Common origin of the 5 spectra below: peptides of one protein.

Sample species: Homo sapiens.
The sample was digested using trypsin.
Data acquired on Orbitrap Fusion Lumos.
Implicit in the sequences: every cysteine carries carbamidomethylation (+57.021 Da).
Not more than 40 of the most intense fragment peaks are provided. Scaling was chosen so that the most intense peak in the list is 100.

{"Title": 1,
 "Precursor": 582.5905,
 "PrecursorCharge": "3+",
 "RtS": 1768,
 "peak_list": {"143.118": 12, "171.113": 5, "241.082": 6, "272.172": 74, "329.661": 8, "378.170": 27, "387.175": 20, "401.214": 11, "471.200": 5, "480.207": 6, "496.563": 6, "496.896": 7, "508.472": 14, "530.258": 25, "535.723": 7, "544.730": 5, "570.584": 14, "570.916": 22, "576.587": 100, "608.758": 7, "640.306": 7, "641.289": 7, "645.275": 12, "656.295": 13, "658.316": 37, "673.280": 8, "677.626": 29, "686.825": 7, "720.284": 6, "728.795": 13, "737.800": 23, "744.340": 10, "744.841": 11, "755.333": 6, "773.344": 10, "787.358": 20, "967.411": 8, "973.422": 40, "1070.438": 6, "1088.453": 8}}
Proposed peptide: EEDRKDGEEQEEPR, 0.99
Fragment assignments:
- 241.082: b2-18
- 272.172: y2
- 329.661: b5^2
- 378.170: b6-18^2
- 387.175: b6^2
- 401.214: y3
- 471.200: b8-18^2
- 480.207: b8^2
- 496.563: y12^3
- 496.896: y12^3 isotope
- 530.258: y4
- 535.723: b9-18^2
- 544.730: b9^2
- 576.587: precursor-18^3
- 608.758: b10^2
- 640.306: b5-18
- 641.289: b5-17
- 658.316: b5
- 673.280: b11^2
- 686.825: y11^2
- 728.795: b12-18^2
- 737.800: b12^2
- 744.340: y12^2
- 744.841: y12^2 isotope
- 755.333: b6-18
- 773.344: b6
- 787.358: y6
- 973.422: y8
- 1070.438: b9-18
- 1088.453: b9

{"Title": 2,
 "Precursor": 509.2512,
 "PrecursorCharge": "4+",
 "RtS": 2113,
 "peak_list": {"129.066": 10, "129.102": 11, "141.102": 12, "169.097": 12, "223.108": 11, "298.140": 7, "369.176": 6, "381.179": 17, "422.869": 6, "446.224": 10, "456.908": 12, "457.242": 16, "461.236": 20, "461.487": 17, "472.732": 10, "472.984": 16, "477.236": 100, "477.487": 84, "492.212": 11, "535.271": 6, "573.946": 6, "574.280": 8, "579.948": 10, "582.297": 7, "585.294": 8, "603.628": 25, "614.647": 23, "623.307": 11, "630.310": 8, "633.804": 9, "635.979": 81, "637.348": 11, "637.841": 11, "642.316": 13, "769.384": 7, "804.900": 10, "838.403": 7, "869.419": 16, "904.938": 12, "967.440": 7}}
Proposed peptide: GAPAEAGKEQKETNIESM(+15.99)K, 0.99
Fragment assignments:
- 129.066: b2
- 129.102: y1-18
- 298.140: internal PAE
- 369.176: y6^2
- 381.179: y3
- 446.224: y4-64
- 477.236: y17^4
- 477.487: y17^4 isotope
- 492.212: y4-18
- 579.948: y15^3
- 603.628: y16^3
- 623.307: y5
- 635.979: y17^3
- 769.384: y13^2
- 804.900: y14^2
- 838.403: y7
- 869.419: y15^2
- 904.938: y16^2
- 967.440: y8

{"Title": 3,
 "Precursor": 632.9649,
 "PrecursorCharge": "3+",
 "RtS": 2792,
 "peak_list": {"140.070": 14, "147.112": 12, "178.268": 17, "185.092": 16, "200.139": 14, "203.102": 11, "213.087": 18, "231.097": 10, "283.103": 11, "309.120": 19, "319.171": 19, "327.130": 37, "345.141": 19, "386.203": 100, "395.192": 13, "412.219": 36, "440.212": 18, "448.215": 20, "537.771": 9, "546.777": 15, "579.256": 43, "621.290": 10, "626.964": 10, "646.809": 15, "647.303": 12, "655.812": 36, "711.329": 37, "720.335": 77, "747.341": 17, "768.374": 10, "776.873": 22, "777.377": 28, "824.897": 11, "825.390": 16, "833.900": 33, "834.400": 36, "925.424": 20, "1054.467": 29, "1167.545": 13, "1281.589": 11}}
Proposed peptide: EQKETNIESMKMEGSR, 0.99
Fragment assignments:
- 185.092: b3-17^2
- 319.171: y3
- 327.130: internal ETN-18
- 345.141: internal ETN
- 386.203: b3
- 448.215: y4
- 579.256: y5
- 626.964: precursor-18^3
- 747.341: y13-18^2
- 925.424: y8
- 1054.467: y9
- 1167.545: y10
- 1281.589: y11

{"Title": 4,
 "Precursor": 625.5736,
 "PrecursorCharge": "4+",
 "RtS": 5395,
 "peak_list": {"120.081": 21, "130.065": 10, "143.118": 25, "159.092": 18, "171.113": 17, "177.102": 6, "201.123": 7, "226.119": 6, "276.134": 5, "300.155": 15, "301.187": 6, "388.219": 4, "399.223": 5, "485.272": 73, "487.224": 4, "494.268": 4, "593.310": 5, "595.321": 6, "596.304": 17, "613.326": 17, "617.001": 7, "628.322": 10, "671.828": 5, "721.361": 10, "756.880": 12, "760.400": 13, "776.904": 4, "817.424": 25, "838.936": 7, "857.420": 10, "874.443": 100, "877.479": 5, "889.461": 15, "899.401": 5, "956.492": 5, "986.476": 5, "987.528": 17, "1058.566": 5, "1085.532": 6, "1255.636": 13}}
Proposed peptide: AVEVQNKPM(+15.99)IEWALGGFQPSGPK, 0.98
Fragment assignments:
- 120.081: imm. F
- 143.118: a2
- 159.092: imm. W
- 171.113: b2
- 226.119: internal QP
- 276.134: internal FQ
- 300.155: b3
- 301.187: y3
- 388.219: y4
- 399.223: b4
- 485.272: y5
- 487.224: internal PM(+15.99)IE
- 494.268: y10^2
- 595.321: y6-18
- 596.304: y6-17
- 613.326: y6
- 628.322: b11^2
- 721.361: b12^2
- 756.880: b13^2
- 760.400: y7
- 817.424: y8
- 857.420: y9-17
- 874.443: y9
- 987.528: y10
- 1058.566: y11
- 1255.636: b11

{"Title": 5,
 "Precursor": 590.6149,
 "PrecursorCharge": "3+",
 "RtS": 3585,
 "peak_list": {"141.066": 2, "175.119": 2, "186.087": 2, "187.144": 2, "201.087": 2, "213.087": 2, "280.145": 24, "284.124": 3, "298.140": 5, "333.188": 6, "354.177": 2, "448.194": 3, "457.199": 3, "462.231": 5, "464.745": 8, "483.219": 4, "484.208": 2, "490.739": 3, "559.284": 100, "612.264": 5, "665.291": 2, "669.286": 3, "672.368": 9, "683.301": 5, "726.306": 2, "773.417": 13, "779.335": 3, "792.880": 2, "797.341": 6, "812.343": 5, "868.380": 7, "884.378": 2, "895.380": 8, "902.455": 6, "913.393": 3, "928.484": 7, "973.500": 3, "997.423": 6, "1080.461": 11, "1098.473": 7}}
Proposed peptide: GGAPAEGEGAAETLPEASR, 0.99
Fragment assignments:
- 175.119: y1
- 186.087: b3
- 201.087: internal AE
- 280.145: y5^2
- 298.140: internal PAE
- 333.188: y3
- 354.177: b5
- 462.231: y4
- 483.219: b6
- 484.208: internal PAEGE
- 559.284: y5
- 669.286: b8
- 672.368: y6
- 726.306: b9
- 773.417: y7
- 779.335: b10-18
- 792.880: y16^2
- 797.341: b10
- 868.380: b11
- 902.455: y8
- 973.500: y9
- 997.423: b12
- 1080.461: b13-18
- 1098.473: b13

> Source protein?
DNA (cytosine-5)-methyltransferase 3A (DNMT3A, Q9Y6K1).

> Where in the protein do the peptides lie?
EEDRKDGEEQEEPR (20-33), GGAPAEGEGAAETLPEASR (112-130), GAPAEAGKEQKETNIESMK (144-162), EQKETNIESMKMEGSR (152-167), AVEVQNKPMIEWALGGFQPSGPK (398-420).

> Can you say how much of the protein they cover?
Together they cover 80 out of 912 residues (9%).